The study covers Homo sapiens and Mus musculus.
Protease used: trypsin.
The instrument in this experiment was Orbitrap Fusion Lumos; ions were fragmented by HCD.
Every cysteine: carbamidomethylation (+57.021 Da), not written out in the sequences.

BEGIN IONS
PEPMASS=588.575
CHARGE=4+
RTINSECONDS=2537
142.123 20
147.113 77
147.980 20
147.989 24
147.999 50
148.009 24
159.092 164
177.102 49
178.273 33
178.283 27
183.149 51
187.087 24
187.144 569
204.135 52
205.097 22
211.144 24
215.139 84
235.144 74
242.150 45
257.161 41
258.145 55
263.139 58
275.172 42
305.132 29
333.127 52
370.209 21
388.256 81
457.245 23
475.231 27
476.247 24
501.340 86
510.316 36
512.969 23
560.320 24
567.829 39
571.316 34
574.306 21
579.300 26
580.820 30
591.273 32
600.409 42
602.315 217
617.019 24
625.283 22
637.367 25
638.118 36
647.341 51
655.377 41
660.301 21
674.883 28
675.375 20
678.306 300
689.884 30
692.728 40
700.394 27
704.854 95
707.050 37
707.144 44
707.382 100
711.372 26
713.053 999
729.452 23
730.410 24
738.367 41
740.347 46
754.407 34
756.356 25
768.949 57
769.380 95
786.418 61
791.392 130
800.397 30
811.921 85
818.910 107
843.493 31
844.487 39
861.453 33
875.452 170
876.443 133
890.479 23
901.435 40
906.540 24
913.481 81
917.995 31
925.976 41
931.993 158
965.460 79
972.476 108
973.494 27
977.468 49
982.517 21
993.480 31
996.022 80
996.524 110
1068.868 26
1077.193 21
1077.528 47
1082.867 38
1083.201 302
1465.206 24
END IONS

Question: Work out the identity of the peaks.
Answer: 147.113 y1, 187.144 a2, 215.139 b2, 257.161 y2-H2O, 258.145 y2-NH3, 275.172 y2, 388.256 y3, 501.340 y4, 600.409 y5, 689.884 b11^2, 713.053 y17^3, 729.452 y6, 754.407 b12^2, 811.921 b13^2, 876.443 b14^2, 925.976 b15^2, 982.517 b16^2

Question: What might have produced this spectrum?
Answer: TIPRFYYRLPAEDEVLLQK
Confidence: 99%

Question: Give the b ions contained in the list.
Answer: b2, b11, b12, b13, b14, b15 and b16.

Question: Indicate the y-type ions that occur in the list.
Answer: y1, y2, y3, y4, y5, y6 and y17.

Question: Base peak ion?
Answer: Peak m/z 713.053 -> y17^3: the last 17 residues (PRFYYRLPAEDEVLLQK), charge 3+.